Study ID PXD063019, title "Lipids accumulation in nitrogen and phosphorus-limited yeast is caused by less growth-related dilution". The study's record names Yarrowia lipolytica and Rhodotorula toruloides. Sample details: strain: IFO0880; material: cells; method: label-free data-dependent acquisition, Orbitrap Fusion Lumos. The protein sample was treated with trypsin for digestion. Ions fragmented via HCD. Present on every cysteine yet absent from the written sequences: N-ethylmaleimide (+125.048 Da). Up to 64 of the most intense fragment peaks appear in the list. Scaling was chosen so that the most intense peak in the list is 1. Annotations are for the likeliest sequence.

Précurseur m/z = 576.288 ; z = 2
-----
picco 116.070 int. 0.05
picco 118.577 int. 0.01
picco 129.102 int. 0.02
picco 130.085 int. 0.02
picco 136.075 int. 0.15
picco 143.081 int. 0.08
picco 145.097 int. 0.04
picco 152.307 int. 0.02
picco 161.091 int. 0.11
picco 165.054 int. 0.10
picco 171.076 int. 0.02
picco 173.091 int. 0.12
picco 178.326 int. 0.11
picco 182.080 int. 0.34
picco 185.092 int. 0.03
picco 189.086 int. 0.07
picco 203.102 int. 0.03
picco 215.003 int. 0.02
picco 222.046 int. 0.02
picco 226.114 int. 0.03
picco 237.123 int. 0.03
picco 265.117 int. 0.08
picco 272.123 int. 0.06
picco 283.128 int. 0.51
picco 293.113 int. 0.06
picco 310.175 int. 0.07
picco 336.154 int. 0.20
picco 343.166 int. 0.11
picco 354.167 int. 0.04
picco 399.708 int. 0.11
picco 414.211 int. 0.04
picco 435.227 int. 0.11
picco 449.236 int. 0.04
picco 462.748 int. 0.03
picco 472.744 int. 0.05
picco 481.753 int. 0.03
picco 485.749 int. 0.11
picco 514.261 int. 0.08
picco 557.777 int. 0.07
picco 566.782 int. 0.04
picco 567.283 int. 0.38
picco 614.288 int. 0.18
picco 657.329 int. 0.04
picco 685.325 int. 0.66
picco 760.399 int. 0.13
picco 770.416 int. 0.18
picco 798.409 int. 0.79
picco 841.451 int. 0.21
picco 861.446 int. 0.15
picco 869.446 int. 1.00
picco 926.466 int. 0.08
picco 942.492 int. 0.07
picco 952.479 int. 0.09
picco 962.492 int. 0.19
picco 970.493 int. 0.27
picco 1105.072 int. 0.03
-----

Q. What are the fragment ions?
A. {"y1": 182.08, "y2": 283.13, "y3": 354.17, "b3": 414.21, "b5": 614.29, "b6": 685.33, "b6(2+)": 343.17, "b7": 798.41, "b7(2+)": 399.71, "b8": 869.45, "b8(2+)": 435.23, "b9": 970.49, "b9(2+)": 485.75, "y2-18": 265.12, "y3-18": 336.15, "y4-18": 449.24, "b9-18": 952.48, "a6": 657.33, "a7": 770.42, "a8": 841.45, "a9": 942.49, "precursor-18(2+)": 567.28, "internal AT-28": 145.10, "internal AT": 173.09, "internal AEA": 272.12, "imm(Y)": 136.08}

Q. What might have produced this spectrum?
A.
* RQEAEALATY, 99%